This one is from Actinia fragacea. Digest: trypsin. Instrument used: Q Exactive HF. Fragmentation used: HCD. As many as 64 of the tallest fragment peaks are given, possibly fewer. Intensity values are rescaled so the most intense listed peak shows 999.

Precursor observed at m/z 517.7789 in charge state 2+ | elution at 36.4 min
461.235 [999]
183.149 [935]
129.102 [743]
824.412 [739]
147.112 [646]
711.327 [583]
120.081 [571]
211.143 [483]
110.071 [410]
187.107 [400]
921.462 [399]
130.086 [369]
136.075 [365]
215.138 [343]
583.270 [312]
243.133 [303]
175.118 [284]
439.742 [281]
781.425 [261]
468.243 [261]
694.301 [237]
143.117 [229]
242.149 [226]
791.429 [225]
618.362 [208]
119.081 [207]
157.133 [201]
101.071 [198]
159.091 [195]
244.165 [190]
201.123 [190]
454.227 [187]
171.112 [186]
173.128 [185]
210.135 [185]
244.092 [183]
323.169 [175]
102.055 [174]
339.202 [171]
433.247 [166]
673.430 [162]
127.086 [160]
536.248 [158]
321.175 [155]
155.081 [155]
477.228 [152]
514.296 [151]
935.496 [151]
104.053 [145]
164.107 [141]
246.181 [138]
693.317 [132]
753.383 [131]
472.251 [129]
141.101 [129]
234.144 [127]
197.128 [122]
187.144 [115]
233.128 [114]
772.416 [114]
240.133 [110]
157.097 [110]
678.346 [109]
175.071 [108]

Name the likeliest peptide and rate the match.
1) LPLQDFSSK (0.99)

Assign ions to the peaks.
imm. Q (101.07), imm. F (120.08), y1-H2O (129.10), y1-NH3 (130.09), y1 (147.11), internal SS (175.07), a2 (183.15), b2 (211.14), y2 (234.14), internal LQ (242.15), internal QD (244.09), y3 (321.18), internal PLQ (339.20), internal PLQD (454.23), y8 2+ (461.24), y4 (468.24), y5 (583.27), y6-H2O (693.32), y6-NH3 (694.30), y6 (711.33), y7 (824.41), y8 (921.46)

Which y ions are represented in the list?
y1, y2, y3, y4, y5, y6, y7 and y8.

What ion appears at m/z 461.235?
The peak at m/z 461.235 belongs to y8 2+, i.e. the last 8 residues (PLQDFSSK), charge 2+.

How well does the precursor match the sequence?
Theoretical m/z 517.7795; mass error -1.1 ppm.